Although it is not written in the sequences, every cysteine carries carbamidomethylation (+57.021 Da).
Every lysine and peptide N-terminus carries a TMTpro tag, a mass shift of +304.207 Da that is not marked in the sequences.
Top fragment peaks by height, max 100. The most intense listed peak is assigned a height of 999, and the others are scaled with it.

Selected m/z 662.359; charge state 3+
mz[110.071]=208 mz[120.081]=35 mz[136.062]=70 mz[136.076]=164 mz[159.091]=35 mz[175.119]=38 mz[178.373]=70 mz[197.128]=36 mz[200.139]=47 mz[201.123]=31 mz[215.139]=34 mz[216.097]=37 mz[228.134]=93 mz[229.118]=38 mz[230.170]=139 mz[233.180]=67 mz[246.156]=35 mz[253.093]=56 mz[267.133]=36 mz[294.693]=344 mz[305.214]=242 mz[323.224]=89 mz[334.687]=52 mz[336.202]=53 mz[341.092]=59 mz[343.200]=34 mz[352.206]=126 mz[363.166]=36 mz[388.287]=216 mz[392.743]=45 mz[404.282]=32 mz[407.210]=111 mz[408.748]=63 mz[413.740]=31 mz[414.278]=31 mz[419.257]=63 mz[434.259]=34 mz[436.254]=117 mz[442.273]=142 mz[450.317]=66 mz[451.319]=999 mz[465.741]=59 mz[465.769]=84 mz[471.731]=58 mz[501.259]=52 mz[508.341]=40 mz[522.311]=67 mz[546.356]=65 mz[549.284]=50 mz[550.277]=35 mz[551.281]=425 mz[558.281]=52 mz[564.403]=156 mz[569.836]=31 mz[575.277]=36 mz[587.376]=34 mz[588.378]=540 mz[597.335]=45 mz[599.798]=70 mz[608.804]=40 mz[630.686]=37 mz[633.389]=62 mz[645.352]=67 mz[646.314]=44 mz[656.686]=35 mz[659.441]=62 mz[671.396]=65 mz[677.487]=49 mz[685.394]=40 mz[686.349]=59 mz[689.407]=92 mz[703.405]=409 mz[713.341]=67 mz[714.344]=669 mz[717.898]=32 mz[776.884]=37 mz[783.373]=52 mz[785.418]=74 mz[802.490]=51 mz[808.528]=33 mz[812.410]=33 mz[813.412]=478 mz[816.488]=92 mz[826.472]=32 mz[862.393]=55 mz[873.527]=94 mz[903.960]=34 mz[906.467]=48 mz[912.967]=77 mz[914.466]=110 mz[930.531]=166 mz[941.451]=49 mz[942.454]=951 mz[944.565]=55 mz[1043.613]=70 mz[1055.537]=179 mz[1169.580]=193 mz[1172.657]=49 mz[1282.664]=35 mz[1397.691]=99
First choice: MDYVEINIDHK 0.99
Modifications: only the fixed ones
Formula: C76[13C]14H143N17[15N]4O26S
Monoisotopic mass: 1984.0585 Da
Intensity explained: 67%
Bonds covered: 10 of 10
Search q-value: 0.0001
Protein match: Vigilin (Hdlbp, Q8VDJ3)
Position in protein: 435-445
Measured neutral mass: 1984.055 Da
Residues the ladder does not order: none
Identified fragments: 110.071 = imm H; 136.076 = imm Y; 200.139 = internal-IN-CO; 201.123 = internal-VE-CO; 228.134 = internal-IN; 229.118 = internal-VE; 253.093 = internal-DH; 294.693 = y2++; 305.214 = tag ion; 343.200 = y3-H2O++; 352.206 = y3++; 408.748 = y4++; 436.254 = b1; 451.319 = y1; 465.769 = y5++; 522.311 = y6++; 551.281 = b2; 588.378 = y2; 656.686 = parent-NH3+++; 685.394 = y3-H2O; 686.349 = a3; 703.405 = y3; 714.344 = b3; 717.898 = y9++; 785.418 = a4; 813.412 = b4; 816.488 = y4; 914.466 = a5; 930.531 = y5; 942.454 = b5; 1043.613 = y6; 1055.537 = b6; 1169.580 = b7; 1172.657 = y7; 1282.664 = b8; 1397.691 = b9

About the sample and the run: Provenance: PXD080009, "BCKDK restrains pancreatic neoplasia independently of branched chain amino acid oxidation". Organism(s): Mus musculus. Conditions of this sample: material: pancreas tissue; extract: phosphopeptide enrichment (Fe-NTA). Digestion enzyme: trypsin. Measured on Orbitrap Fusion Lumos (HCD).